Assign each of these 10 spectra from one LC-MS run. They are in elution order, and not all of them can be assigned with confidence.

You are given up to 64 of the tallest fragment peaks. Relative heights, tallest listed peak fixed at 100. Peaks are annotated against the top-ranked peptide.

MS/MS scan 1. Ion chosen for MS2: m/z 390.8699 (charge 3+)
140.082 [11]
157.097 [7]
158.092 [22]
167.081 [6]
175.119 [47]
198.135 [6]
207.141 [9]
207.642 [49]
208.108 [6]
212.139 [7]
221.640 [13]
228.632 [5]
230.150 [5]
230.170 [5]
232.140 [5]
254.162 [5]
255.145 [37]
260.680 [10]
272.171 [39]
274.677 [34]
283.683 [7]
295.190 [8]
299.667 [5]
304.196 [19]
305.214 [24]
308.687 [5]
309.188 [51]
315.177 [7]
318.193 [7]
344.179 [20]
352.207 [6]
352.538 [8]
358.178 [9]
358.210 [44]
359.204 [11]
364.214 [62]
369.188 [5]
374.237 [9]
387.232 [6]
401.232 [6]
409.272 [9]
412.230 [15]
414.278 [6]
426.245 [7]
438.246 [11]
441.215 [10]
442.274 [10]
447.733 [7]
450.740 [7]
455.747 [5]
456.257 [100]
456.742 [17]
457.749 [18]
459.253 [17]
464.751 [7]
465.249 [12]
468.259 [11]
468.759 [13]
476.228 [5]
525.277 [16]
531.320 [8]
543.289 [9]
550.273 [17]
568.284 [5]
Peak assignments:
y1 +R 175.119
y2 +P 272.171
y3 +S 359.204
y4 +P 456.257
y4 2+ 228.632
b2 2+ +[+304.2071]-SR 274.677
b3 2+ +S[+79.9663] 358.178
y1-NH3 158.092
y2-H2O 254.162
y2-NH3 255.145
y4-H2O 438.246
y5-H3PO4 525.277
b2-NH3 531.320
b3-H3PO4 2+ 309.188
b5-H3PO4 2+ 401.232
b5-H2O 2+ 441.215
precursor-H3PO4 3+ 358.210
whole tag 305.214
What it could be:
1. [+304.2071]-SRS[+79.9663]PSPR (0.99)
Calculated monoisotopic mass: 1169.5879 Da; Explained intensity: 48%

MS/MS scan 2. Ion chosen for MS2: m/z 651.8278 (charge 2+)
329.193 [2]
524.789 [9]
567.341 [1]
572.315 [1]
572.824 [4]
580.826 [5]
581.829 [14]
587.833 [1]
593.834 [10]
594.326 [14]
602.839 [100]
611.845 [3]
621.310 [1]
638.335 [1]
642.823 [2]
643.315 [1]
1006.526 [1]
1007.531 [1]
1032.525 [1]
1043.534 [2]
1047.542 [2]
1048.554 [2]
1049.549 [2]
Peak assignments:
y3 +PGR 329.193
precursor-H3PO4 2+ 602.839
precursor-H2O 2+ 642.823
precursor-NH3 2+ 643.315
What it could be:
1. [+304.2071]-TSGSRT[+79.9663]PGR (0.25)
2. [+304.2071]-TSGS[+79.9663]RTPGR (0.15)
3. [+304.2071]-TS[+79.9663]GSRTPGR (0.15)
4. [+304.2071]-T[+79.9663]SGSRTPGR (0.10)
Positional isomers that this scan does not fully resolve.

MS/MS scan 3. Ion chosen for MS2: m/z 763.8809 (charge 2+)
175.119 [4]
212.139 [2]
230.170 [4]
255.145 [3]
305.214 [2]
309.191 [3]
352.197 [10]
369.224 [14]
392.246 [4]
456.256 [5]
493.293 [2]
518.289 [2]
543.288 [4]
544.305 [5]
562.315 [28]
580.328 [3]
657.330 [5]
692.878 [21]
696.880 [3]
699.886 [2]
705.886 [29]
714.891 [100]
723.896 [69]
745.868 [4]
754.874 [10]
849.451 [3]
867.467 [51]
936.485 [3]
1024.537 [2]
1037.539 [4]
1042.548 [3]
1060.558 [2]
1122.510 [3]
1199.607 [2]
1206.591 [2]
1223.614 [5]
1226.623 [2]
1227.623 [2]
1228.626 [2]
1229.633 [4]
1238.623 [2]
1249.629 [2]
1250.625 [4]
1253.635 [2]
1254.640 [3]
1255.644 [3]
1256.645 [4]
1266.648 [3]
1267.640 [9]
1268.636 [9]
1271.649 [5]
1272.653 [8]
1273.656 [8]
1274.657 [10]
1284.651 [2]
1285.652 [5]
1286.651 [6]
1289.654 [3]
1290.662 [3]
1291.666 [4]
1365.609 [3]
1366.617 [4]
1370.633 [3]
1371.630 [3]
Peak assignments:
y1 +R 175.119
y3 +PP 369.224
y4 +S 456.256
y5 +S 543.288
y6 +N 657.330
y8 +PI 867.467
b1 +[+304.2071]-S 392.246
b2 +T 493.293
y2-NH3 255.145
y3-NH3 352.197
y8-H2O 849.451
y9-H3PO4 936.485
y10-H3PO4 1037.539
b3-H3PO4 562.315
b8-H3PO4 1060.558
precursor-H3PO4 2+ 714.891
precursor-H2O 2+ 754.874
whole tag 305.214
What it could be:
1. [+304.2071]-STS[+79.9663]PINSSPPR (0.99)
Calculated monoisotopic mass: 1525.7462 Da; Explained intensity: 48%

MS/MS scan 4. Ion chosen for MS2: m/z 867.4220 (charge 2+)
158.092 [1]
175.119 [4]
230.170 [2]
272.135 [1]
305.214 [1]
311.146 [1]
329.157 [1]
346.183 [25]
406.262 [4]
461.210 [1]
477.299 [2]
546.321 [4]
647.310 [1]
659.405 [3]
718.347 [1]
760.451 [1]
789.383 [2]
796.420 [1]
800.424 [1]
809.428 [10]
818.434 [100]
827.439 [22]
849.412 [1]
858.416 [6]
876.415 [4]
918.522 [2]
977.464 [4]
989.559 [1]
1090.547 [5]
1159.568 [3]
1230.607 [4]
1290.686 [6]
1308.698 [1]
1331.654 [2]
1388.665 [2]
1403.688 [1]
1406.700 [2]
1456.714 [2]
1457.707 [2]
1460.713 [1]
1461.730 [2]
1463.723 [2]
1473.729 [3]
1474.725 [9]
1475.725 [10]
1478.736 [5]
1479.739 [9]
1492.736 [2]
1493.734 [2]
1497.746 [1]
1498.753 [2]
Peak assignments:
y1 +R 175.119
y3 +GN 346.183
y4 +D 461.210
y6 +SV 647.310
y7 +A 718.347
y8 +A 789.383
y9 +S 876.415
y10 +T 977.464
y11 +L 1090.547
b1 +[+304.2071]-T 406.262
b2 +A 477.299
b11 1388.665
y1-NH3 158.092
y2-NH3 272.135
y3-NH3 329.157
y12-H3PO4 1159.568
y13-H3PO4 1230.607
b3-H3PO4 546.321
b4-H3PO4 659.405
b5-H3PO4 760.451
b7-H3PO4 918.522
b8-H3PO4 989.559
b11-H3PO4 1290.686
precursor-H3PO4 2+ 818.434
whole tag 305.214
What it could be:
1. [+304.2071]-TAS[+79.9663]LTSAASVDGNR (0.99)
Calculated monoisotopic mass: 1732.8317 Da; Explained intensity: 65%

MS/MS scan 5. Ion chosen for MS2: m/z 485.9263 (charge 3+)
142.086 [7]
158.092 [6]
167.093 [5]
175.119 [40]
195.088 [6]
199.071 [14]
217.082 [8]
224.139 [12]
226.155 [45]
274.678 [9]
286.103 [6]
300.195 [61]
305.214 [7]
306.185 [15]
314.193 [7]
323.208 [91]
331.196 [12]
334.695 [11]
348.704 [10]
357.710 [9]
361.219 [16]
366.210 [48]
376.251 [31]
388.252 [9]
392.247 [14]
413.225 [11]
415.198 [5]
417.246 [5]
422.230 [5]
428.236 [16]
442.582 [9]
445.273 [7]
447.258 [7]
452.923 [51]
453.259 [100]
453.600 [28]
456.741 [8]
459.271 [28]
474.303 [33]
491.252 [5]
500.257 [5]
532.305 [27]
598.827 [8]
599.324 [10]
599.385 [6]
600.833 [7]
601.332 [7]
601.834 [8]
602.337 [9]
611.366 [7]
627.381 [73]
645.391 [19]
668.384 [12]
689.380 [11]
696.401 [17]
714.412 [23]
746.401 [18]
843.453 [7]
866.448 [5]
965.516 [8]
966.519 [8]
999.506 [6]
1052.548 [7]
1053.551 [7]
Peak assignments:
y1 +R 175.119
y3 +LE 417.246
y5 +PL 627.381
y5 2+ 314.193
b1 +[+304.2071]-S 392.247
b2 2+ +R 274.678
b4 2+ +NS[+79.9663] 415.198
y1-NH3 158.092
y6-H3PO4 696.401
y6-H3PO4 2+ 348.704
b4-H3PO4 2+ 366.210
whole tag 305.214
What it could be:
1. [+304.2071]-SRNS[+79.9663]PLLER (0.95)
Calculated monoisotopic mass: 1454.7567 Da; Explained intensity: 21%

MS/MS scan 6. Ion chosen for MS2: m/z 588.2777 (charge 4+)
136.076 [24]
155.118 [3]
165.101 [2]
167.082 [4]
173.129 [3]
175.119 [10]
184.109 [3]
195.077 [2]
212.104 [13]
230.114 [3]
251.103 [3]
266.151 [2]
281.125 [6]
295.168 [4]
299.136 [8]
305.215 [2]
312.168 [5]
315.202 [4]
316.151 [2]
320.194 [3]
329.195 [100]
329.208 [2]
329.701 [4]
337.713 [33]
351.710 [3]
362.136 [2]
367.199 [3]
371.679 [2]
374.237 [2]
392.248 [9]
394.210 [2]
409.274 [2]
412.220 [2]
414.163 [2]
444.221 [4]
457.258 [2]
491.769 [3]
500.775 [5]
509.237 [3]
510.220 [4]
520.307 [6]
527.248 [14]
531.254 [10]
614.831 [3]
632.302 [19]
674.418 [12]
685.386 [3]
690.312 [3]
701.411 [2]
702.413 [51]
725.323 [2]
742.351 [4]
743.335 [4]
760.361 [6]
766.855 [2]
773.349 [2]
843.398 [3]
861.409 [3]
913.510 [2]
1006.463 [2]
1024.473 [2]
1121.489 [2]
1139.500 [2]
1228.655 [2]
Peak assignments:
y1 +R 175.119
y3 +PG 329.195
y3 2+ 165.101
y4 +D 444.221
y5 +S 531.254
y6 +T 632.302
y7 +Q 760.361
y8 +T 861.409
y9 +Y 1024.473
y10 +D 1139.500
b1 +[+304.2071]-S 392.248
b2 +Q 520.307
y3-NH3 312.168
y7-H2O 742.351
y7-NH3 743.335
y7-H2O 2+ 371.679
y8-H2O 843.398
y9-H2O 1006.463
y10-H2O 1121.489
y14-H2O 2+ 766.855
b4-H3PO4 702.413
b6-H3PO4 913.510
b9-H3PO4 1228.655
internal PN-CO 184.109
internal PN 212.104
internal TQ 230.114
internal PNS-H2O 281.125
internal PNS 299.136
internal SLD 316.151
internal LPNS 412.220
internal PNSLD 527.248
internal PNSLDY 690.312
immonium Y 136.076
whole tag 305.215
What it could be:
1. [+304.2071]-SQS[+79.9663]LPNSLDYTQTSDPGR (0.99)
Calculated monoisotopic mass: 2349.0810 Da; Explained intensity: 73%

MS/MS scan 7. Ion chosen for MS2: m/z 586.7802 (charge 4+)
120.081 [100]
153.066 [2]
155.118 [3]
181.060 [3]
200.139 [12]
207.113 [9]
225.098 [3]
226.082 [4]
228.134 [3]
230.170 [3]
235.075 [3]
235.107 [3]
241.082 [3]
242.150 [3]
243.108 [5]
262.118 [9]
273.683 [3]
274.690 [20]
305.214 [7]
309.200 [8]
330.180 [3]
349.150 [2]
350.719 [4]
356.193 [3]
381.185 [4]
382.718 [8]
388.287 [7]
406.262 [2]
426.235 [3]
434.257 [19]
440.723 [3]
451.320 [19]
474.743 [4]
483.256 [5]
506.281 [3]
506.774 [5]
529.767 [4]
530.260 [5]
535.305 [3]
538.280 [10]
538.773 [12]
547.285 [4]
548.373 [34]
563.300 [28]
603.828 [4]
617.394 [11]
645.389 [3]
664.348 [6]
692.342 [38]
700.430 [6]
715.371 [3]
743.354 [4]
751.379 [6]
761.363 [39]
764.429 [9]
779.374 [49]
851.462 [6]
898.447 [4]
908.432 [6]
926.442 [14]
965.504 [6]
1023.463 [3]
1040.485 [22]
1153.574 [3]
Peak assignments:
y1 +K[+304.2071] 451.320
y2 +P 548.373
y2 2+ 274.690
y3 +S[+79.9663] 715.371
b1 +[+304.2071]-E 434.257
b2 +E 563.300
b3 +E 692.342
b4 +S 779.374
b5 +F 926.442
b6 +N 1040.485
b7 +I 1153.574
y3-H3PO4 617.394
y3-H3PO4 2+ 309.200
y4-H3PO4 764.429
y4-H3PO4 2+ 382.718
y5-H3PO4 851.462
y5-H3PO4 2+ 426.235
y6-H3PO4 965.504
y6-H3PO4 2+ 483.256
y7-H3PO4 2+ 547.285
y8-H3PO4 2+ 603.828
b4-H2O 761.363
b5-H2O 908.432
b6-NH3 1023.463
a1 406.262
a2 535.305
a3 664.348
a4 751.379
a5 898.447
internal NI-CO 200.139
internal SF-CO 207.113
internal NI 228.134
internal SM[+15.9949] 235.075
internal SF 235.107
internal IQ 242.150
internal QN 243.108
internal FN 262.118
internal SFN 349.150
internal NIQ 356.193
immonium F 120.081
whole tag 305.214
What it could be:
1. [+304.2071]-EEESFNIQNSM[+15.9949]S[+79.9663]PK[+304.2071] (0.99)
Calculated monoisotopic mass: 2343.0951 Da; Explained intensity: 84%

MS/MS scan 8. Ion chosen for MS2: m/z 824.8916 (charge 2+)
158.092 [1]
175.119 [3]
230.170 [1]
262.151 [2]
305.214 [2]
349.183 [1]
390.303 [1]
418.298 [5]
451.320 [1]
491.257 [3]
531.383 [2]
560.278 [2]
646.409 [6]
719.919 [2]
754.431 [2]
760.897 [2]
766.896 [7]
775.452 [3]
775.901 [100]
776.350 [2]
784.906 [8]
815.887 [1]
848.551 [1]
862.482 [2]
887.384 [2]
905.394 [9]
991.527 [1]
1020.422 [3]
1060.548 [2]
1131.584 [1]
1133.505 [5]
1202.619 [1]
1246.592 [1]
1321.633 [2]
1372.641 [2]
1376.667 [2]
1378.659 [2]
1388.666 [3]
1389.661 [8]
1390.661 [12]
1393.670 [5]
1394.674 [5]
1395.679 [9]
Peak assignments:
y1 +R 175.119
y2 +S 262.151
y3 +S 349.183
y5 +AA 491.257
b1 +[+304.2071]-L 418.298
b2 +L 531.383
b3 +D 646.409
b4 +E 775.452
b5 +S 862.482
b6 +E 991.527
y1-NH3 158.092
y6-H3PO4 560.278
y8-H3PO4 776.350
y9-H3PO4 905.394
y10-H3PO4 1020.422
y11-H3PO4 1133.505
b7-H3PO4 1060.548
b8-H3PO4 1131.584
b9-H3PO4 1202.619
a1 390.303
precursor-H3PO4 2+ 775.901
precursor-H2O 2+ 815.887
whole tag 305.214
What it could be:
1. [+304.2071]-LLDESES[+79.9663]AASSR (0.99)
Calculated monoisotopic mass: 1647.7678 Da; Explained intensity: 68%

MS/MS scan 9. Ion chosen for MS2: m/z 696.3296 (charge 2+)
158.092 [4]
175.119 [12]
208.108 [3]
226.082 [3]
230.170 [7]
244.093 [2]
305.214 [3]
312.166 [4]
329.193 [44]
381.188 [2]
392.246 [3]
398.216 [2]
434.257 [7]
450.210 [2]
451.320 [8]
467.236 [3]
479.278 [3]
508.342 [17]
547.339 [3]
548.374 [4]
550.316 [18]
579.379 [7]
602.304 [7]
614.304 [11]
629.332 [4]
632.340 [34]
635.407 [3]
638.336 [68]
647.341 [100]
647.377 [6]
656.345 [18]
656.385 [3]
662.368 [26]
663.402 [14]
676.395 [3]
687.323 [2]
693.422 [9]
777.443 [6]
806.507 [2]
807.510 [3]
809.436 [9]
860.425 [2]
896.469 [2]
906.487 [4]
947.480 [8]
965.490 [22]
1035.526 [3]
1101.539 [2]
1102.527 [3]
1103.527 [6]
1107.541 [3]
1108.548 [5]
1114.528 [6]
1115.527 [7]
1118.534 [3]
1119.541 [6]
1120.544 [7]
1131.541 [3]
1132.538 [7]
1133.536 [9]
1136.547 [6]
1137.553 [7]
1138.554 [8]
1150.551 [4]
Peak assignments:
y1 +R 175.119
y3 +PG 329.193
b1 +[+304.2071]-E 434.257
b2 +L 547.339
b3 +D 662.368
b4 +F 809.436
b5 +S 896.469
y1-NH3 158.092
y3-NH3 312.166
y4-H3PO4 398.216
y8-H3PO4 860.425
b6-H3PO4 965.490
precursor-H3PO4 2+ 647.341
precursor-H2O 2+ 687.323
whole tag 305.214
What it could be:
1. [+304.2071]-ELDFSS[+79.9663]PGR (0.99)
Calculated monoisotopic mass: 1390.6455 Da; Explained intensity: 39%

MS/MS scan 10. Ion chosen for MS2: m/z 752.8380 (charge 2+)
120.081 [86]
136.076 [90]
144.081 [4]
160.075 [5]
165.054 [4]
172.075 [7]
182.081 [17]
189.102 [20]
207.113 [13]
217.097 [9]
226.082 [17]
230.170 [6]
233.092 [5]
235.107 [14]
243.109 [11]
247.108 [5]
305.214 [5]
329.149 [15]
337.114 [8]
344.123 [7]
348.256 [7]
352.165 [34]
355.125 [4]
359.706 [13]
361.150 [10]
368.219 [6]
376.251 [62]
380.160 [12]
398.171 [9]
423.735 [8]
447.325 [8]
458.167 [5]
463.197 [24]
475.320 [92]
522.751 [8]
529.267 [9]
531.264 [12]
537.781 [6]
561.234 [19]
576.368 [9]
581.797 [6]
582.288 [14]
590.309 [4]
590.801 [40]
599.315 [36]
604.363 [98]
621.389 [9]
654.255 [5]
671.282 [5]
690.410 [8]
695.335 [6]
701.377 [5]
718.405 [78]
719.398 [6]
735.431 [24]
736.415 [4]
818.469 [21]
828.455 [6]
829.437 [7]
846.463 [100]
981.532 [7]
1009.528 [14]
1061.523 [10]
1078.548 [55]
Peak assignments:
y1 +Y 182.081
y2 +F 329.149
b1 +[+304.2071]-A 376.251
b2 +V 475.320
b3 +E 604.363
b4 +N 718.405
b5 +Q 846.463
b6 +Y 1009.528
y3-H3PO4 398.171
y4-H3PO4 561.234
b4-NH3 701.377
b5-H2O 828.455
b5-NH3 829.437
b7-H3PO4 1078.548
a1 348.256
a2 447.325
a3 576.368
a4 690.410
a5 818.469
a6 981.532
internal NQ 243.109
immonium F 120.081
immonium Y 136.076
whole tag 305.214
What it could be:
1. [+304.2071]-AVENQYS[+79.9663]FY (0.99)
Calculated monoisotopic mass: 1503.6608 Da; Explained intensity: 65%

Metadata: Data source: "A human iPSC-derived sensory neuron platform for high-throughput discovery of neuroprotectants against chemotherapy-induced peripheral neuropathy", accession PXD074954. This one is from Homo sapiens. Enzyme: trypsin. Mass spectrometer: Orbitrap Ascend. Fragmentation method: HCD.